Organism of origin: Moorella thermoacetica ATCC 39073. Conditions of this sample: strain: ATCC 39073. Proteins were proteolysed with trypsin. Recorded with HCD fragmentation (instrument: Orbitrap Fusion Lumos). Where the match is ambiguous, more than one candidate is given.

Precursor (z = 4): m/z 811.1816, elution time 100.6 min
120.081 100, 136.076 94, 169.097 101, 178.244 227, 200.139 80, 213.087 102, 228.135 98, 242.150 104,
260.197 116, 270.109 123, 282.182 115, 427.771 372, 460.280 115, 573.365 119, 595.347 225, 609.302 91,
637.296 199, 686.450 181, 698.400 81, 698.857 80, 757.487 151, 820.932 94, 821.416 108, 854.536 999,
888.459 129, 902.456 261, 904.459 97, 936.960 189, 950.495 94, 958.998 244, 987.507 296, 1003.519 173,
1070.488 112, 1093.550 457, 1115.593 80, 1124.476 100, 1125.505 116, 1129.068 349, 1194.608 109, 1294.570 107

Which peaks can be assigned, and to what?
- 260.197: y2
- 460.280: y4
- 573.365: y5
- 686.450: y6
- 757.487: y7
- 854.536: y8
- 427.771: y8++
- 242.150: b2
- 637.296: b5
- 904.459: b8
- 1003.519: b9
- 820.932: b16++
- 902.456: b17++
- 958.998: b18++
- 987.507: b19++
- 1093.550: b21++
- 1129.068: b22++
- 1194.608: b23++
- 950.495: b18-NH3++
- 609.302: a5
- 169.097: internal-PA
- 213.087: internal-PD
- 270.109: internal-GPD
- 282.182: internal-PAL
- 595.347: internal-PALLAE
- 136.076: immonium Y

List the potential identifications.
#1 LQEEHPGLVIAGTTHGYLGPDAMPALLAEIK (confidence 99%)

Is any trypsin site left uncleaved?
No missed cleavages.

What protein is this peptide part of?
N-acetylglucosaminyldiphosphoundecaprenol N-acetyl-beta-D-mannosaminyltransferase (Moth_2365, Q2RFZ2), residues 121 to 151 (shared; other genes: 1).

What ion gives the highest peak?
Identity of m/z 854.536: y8 - the last 8 residues (PALLAEIK), charge 1+.

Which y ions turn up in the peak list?
y2, y4, y5, y6, y7 and y8.